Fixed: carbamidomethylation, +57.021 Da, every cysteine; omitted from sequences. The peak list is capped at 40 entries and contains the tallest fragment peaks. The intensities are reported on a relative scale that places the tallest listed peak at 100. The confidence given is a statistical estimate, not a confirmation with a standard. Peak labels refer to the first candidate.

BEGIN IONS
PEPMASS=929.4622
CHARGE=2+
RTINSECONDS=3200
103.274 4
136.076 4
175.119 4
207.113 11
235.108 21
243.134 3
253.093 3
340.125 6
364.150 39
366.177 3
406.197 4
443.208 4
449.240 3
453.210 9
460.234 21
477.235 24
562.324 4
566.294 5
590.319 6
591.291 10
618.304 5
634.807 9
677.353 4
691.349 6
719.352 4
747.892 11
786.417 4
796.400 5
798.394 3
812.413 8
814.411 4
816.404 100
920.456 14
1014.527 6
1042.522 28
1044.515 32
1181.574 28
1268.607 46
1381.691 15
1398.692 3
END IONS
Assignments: 175.119 is y1, 460.234 is y4, 618.304 is y6, 719.352 is y7, 816.404 is y8, 1044.515 is y10, 1181.574 is y11, 591.291 is y11^2, 1268.607 is y12, 634.807 is y12^2, 1381.691 is y13, 691.349 is y13^2, 747.892 is y14^2, 812.413 is y15^2, 235.108 is b2, 364.150 is b3, 477.235 is b4, 590.319 is b5, 677.353 is b6, 814.411 is b7, 1042.522 is b9, 1398.692 is b13, 443.208 is y4-NH3, 798.394 is y8-H2O, 796.400 is b7-H2O, 207.113 is a2, 449.240 is a4, 562.324 is a5, 786.417 is a7, 1014.527 is a9, 920.456 is precursor-H2O^2, 243.134 is internal-EL, 253.093 is internal-HD, 340.125 is internal-SHD, 366.177 is internal-HDI, 406.197 is internal-YEL, 453.210 is internal-LSHD, 136.076 is Y immonium
Shortlist:
#1 AYELLSHDIPTGTPMGR | high
Mods: none
Formula: C81H128N22O26S
Share of listed intensity explained: 98%
Bond coverage: 11 of 16
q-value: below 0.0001
Protein match: Aldehyde ferredoxin oxidoreductase (aor, A0AA86AMM1)
Observed mass: 1856.910 Da

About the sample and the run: Species in the dataset: Sulfurospirillum multivorans and Sulfurospirillum cavolei NBRC 109482. Conditions of this sample: material: cells; extract: crude extract, short SDS gel cleanup. Peptides were generated by digestion with trypsin. Instrument and fragmentation method: Orbitrap Fusion, HCD.